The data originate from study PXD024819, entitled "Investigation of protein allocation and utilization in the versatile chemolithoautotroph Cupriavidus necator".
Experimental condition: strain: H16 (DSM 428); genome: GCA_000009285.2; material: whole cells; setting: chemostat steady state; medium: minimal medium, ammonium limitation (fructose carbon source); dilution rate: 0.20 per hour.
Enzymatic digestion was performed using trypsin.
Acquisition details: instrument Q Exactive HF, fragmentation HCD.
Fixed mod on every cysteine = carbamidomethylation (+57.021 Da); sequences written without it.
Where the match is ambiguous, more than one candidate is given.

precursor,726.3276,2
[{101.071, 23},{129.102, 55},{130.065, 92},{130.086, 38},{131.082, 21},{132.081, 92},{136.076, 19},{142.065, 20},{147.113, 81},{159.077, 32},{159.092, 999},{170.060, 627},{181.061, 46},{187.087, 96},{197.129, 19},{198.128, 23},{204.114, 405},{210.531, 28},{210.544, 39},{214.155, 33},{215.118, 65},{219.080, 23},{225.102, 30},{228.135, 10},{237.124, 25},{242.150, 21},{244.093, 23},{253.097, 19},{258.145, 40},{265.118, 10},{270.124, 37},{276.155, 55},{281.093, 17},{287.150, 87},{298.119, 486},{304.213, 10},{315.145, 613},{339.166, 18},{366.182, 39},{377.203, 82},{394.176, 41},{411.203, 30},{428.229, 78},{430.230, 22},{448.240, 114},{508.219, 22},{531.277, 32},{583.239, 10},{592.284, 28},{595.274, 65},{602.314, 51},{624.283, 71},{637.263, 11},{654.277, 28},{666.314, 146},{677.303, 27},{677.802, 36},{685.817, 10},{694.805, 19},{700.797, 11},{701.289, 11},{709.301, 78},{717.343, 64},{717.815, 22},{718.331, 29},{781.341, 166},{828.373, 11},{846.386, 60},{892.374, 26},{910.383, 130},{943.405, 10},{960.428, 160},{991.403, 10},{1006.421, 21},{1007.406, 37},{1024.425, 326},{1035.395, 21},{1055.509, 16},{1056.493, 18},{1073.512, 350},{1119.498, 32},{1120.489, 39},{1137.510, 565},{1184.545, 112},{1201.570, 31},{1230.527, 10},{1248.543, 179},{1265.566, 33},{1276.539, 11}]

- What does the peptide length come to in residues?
  It has 12 residues.

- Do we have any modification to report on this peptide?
  Yes. Mods: oxidation on M8.

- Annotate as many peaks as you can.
  Q immonium at 101.071; y1-H2O at 129.102; y1-NH3 at 130.086; y1 at 147.113; W immonium at 159.092; internal QL-CO at 214.155; internal AM(ox) at 219.080; internal LN at 228.135; internal QL at 242.150; internal NE at 244.093; y2-H2O at 258.145; y2 at 276.155; a2 at 287.150; b2-NH3 at 298.119; b2 at 315.145; y3 at 377.203; b3-NH3 at 411.203; b3 at 428.229; y4-H2O at 430.230; y4 at 448.240; y5-CH4SO at 531.277; y5 at 595.274; y6-CH4SO at 602.314; y11-H2O²⁺ at 624.283; y6 at 666.314; y7-CH4SO at 717.343; p-NH3²⁺ at 717.815; y7 at 781.341; y8-CH4SO at 846.386; y8-H2O at 892.374; y8 at 910.383; y9-CH4SO at 960.428; y9-H2O at 1006.421; y9-NH3 at 1007.406; y9 at 1024.425; y10-CH4SO at 1073.512; y10-H2O at 1119.498; y10-NH3 at 1120.489; y10 at 1137.510; y11-CH4SO at 1201.570; y11-NH3 at 1248.543; y11 at 1265.566

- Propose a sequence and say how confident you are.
    WQLNEDAM(ox)ATEK, probability 0.99

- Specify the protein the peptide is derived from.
  Transaldolase (tal, Q0K979), residues 283 to 294.

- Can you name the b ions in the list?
  b2 and b3.

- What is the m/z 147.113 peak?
  The m/z 147.113 peak is y1, meaning the last residue (K), charge 1+.

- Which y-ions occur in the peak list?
  y1, y2, y3, y4, y5, y6, y7, y8, y9, y10 and y11.